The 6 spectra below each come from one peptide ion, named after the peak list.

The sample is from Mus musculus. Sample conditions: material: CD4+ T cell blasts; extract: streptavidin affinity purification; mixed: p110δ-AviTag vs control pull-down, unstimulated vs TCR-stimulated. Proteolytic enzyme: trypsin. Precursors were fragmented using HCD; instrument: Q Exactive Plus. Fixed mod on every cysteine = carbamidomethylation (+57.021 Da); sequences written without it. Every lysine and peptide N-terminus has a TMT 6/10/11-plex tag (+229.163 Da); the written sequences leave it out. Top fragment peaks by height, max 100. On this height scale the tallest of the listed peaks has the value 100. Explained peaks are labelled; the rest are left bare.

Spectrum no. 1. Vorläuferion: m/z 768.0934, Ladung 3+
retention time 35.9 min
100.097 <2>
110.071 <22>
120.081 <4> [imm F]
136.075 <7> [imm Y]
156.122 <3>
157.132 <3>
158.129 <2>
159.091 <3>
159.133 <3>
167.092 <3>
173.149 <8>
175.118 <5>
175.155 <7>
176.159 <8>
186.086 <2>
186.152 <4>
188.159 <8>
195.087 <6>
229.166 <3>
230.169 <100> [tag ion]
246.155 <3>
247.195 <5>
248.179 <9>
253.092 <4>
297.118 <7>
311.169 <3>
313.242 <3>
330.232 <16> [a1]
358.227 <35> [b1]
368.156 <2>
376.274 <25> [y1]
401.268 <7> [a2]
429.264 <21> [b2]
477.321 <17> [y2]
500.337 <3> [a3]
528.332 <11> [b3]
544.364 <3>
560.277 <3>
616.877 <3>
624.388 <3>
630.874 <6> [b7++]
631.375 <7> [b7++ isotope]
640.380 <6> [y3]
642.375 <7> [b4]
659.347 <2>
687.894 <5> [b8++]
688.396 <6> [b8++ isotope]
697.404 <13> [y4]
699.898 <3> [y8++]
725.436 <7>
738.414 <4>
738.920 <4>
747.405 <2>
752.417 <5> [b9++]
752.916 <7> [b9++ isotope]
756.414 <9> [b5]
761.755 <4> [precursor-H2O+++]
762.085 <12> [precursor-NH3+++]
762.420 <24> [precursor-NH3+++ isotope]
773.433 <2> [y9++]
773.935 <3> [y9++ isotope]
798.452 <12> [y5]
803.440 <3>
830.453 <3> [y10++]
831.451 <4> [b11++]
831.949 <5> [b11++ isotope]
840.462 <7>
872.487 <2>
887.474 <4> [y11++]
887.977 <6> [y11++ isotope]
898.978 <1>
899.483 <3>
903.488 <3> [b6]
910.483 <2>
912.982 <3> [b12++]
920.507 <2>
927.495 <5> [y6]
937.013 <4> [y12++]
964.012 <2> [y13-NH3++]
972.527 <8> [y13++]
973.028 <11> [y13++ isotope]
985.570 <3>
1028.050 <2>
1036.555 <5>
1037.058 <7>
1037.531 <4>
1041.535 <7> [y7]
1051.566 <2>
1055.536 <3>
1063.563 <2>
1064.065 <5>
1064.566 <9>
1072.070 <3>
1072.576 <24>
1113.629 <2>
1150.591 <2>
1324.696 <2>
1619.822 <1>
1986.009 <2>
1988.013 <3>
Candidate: QAVNNFKNETGYTK picked at isotope +1 (very strong)
Modified residues: only the fixed ones
Explained intensity: 63%
Bond coverage: 13 of 13

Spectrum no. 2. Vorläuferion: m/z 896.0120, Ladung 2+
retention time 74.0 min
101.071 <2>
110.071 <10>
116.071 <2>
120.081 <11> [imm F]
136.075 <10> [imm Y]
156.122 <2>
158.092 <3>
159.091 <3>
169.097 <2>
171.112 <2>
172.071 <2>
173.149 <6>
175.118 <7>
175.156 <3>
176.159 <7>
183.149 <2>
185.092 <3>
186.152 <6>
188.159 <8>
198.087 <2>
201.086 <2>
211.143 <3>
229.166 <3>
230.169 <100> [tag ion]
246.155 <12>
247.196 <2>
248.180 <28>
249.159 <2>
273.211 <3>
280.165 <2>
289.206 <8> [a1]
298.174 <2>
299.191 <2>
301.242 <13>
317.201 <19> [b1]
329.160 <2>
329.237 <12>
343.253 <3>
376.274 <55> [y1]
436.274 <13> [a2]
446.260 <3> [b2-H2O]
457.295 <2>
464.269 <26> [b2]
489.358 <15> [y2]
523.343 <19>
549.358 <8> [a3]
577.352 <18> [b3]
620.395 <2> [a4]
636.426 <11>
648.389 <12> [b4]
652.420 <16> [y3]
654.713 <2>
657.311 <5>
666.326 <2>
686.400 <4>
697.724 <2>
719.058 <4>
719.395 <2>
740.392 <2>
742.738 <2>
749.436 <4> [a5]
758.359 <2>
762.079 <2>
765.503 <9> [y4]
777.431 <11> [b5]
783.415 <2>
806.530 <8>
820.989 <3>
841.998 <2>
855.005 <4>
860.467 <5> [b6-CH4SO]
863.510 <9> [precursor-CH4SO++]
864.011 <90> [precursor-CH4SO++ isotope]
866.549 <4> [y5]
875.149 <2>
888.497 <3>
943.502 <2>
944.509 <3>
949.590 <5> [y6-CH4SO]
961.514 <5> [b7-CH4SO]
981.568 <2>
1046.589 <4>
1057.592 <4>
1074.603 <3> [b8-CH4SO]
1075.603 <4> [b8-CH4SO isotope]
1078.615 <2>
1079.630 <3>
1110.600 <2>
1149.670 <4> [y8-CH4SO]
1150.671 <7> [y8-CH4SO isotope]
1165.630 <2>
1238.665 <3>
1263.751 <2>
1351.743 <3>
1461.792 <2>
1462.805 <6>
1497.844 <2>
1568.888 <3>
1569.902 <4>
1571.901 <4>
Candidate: SFIAEM(ox)TIYIK picked at isotope +1 (very strong)
Modified residues: oxidation on M6
Explained intensity: 61%
Bond coverage: 10 of 10

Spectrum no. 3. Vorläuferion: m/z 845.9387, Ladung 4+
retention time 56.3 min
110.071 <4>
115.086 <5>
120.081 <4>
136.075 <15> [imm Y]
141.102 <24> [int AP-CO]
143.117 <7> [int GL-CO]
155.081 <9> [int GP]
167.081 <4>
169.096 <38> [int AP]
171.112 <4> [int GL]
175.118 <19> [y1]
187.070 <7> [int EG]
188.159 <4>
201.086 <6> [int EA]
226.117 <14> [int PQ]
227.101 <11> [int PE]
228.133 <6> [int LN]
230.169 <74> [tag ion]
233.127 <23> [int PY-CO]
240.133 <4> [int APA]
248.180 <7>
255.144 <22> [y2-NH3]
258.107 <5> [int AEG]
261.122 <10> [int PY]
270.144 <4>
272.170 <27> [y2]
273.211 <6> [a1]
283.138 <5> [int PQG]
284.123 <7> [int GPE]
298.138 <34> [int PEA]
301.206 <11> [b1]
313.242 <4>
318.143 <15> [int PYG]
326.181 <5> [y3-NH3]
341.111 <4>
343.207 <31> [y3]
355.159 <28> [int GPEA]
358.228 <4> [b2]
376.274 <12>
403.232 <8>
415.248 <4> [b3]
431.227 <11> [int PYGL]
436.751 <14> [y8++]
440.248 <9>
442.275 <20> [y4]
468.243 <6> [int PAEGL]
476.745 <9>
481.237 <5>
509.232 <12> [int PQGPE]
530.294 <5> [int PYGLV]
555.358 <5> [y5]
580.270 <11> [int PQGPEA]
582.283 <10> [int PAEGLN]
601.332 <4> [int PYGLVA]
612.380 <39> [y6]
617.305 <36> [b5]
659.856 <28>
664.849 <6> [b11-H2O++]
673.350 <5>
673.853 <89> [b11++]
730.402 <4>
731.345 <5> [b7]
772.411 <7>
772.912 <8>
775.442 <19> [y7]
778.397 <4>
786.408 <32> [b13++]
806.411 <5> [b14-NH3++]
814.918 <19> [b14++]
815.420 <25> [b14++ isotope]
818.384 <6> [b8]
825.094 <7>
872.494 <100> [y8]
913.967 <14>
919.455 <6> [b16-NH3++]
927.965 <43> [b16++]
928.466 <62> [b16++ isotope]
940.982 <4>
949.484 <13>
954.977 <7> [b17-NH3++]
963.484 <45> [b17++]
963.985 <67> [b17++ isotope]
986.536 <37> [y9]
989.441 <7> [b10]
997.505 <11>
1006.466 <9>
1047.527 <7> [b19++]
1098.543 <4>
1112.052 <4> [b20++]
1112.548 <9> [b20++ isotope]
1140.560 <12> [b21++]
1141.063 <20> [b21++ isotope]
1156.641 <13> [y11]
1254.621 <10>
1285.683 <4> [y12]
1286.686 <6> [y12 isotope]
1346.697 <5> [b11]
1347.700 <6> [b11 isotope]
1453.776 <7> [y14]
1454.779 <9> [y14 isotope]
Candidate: AGGSN(deam)GGSGNKPQGPEAPAEGLNPYGLVAPR picked at isotope +2 (strong)
Modified residues: deamidation on N5
Explained intensity: 86%
Bond coverage: 24 of 30

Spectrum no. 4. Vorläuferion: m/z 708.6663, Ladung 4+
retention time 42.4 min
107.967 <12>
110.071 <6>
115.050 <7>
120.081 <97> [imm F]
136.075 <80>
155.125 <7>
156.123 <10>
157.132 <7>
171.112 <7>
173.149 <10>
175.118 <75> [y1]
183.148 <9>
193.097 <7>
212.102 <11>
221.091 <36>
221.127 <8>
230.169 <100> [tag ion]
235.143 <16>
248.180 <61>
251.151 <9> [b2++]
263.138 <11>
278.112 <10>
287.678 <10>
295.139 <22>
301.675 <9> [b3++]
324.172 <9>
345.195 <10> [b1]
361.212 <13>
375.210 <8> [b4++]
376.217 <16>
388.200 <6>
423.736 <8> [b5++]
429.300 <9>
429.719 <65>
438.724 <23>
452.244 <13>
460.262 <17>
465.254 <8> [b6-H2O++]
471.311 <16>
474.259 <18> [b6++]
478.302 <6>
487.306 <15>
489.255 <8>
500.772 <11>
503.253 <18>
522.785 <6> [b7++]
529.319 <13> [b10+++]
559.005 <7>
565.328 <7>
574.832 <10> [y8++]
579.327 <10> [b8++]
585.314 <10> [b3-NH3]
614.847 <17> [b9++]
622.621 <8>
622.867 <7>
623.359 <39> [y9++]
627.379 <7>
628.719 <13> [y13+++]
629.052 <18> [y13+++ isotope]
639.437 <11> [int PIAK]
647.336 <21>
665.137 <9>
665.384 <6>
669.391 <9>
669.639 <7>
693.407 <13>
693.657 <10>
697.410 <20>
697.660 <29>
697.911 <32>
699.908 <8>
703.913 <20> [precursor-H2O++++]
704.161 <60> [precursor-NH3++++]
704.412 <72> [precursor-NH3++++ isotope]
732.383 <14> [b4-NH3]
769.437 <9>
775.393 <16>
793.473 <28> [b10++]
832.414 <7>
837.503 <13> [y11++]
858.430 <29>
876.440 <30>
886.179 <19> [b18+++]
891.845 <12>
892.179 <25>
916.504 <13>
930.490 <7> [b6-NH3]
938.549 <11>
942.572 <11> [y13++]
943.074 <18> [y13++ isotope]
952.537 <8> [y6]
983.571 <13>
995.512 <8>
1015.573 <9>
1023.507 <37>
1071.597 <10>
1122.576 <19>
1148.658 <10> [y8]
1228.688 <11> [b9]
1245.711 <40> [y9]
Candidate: DRTFPTPIAKPPVFTGKDR picked at isotope +1 (very strong)
Modified residues: only the fixed ones
Explained intensity: 44%
Bond coverage: 13 of 18

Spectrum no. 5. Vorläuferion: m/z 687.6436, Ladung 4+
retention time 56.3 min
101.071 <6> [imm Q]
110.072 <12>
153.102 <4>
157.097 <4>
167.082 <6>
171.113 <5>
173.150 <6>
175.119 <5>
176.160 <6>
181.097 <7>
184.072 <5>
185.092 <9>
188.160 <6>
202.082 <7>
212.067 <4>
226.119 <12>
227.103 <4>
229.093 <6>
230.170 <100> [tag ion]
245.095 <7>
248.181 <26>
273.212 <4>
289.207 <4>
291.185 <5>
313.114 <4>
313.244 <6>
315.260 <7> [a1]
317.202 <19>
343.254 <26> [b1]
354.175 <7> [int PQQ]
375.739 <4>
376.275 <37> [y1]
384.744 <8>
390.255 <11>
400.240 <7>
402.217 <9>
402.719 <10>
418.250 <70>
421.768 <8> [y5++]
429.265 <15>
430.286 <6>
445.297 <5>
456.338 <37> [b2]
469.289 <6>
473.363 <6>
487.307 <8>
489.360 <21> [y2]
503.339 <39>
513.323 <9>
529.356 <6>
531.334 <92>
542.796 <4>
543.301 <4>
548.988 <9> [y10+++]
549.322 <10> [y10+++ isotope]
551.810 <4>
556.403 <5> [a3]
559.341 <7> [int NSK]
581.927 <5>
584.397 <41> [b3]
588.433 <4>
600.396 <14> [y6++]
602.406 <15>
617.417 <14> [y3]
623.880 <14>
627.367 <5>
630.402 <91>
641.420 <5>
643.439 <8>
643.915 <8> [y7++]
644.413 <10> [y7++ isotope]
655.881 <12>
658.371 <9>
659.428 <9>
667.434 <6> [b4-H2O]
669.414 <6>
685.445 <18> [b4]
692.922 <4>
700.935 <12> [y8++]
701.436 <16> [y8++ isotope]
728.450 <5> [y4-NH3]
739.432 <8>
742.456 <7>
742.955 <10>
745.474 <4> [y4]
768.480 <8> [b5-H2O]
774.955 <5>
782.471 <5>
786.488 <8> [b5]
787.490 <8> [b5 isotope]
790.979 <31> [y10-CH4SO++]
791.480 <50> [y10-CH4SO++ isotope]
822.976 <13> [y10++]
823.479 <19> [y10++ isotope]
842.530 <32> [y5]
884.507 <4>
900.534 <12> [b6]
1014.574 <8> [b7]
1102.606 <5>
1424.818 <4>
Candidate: LLQTTNNSPM(ox)NSKPQQIK picked at isotope +2 (strong)
Modified residues: oxidation on M10
Explained intensity: 45%
Bond coverage: 16 of 17

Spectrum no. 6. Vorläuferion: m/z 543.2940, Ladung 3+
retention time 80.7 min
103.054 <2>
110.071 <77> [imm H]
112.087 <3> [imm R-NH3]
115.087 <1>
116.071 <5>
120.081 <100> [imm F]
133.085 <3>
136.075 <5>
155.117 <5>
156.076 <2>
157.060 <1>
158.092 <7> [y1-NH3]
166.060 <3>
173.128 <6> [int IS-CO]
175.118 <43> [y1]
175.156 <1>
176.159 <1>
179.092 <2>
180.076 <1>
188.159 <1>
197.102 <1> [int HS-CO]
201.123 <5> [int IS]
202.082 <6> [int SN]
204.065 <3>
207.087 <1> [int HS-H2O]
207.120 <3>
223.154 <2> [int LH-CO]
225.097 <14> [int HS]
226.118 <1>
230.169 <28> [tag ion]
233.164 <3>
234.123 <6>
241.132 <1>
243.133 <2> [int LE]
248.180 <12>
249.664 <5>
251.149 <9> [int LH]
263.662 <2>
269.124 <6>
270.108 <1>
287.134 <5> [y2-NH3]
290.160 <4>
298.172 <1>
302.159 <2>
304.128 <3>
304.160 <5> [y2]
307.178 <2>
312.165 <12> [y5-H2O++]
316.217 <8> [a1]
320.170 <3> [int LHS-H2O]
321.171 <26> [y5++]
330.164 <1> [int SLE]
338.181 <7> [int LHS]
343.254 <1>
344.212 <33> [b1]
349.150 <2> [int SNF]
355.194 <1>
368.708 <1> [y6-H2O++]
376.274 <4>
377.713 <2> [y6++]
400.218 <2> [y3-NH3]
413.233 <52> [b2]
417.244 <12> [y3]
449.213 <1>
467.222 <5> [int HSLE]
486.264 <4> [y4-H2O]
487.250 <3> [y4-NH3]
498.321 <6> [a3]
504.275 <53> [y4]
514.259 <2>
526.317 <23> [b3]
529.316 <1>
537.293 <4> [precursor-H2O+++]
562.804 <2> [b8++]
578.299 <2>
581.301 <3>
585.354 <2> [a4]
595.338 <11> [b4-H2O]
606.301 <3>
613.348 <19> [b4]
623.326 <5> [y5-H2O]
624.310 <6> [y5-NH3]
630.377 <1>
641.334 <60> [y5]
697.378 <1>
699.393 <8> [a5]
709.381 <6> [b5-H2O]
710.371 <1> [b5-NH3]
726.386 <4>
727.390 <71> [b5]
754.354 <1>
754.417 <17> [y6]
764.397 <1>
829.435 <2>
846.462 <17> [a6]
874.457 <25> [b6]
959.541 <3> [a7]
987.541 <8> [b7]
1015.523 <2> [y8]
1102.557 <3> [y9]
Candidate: NS(-h2o)ISNFLHSLER (strong)
Modified residues: dehydration on S2
Explained intensity: 88%
Bond coverage: 11 of 11